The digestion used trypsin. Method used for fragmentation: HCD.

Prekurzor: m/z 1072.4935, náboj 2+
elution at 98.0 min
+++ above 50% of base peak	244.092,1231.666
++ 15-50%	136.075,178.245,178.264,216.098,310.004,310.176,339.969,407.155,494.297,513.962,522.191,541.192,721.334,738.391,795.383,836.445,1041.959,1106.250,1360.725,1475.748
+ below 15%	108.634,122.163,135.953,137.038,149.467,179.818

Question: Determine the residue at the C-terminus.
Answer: Lysine, written K.

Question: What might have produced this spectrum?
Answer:
1. NEYDFDEPNAINLDLAYK | 0.99

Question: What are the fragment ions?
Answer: 136.08 (imm(Y)), 216.10 (a2), 244.09 (b2), 310.18 (y2), 407.16 (b3), 494.30 (y4), 522.19 (b4), 541.19 (int. YDFD), 836.45 (y7), 1231.67 (y11), 1360.73 (y12), 1475.75 (y13)

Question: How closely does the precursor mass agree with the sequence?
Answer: The error is -1.0 ppm relative to the theoretical m/z of 1072.4946.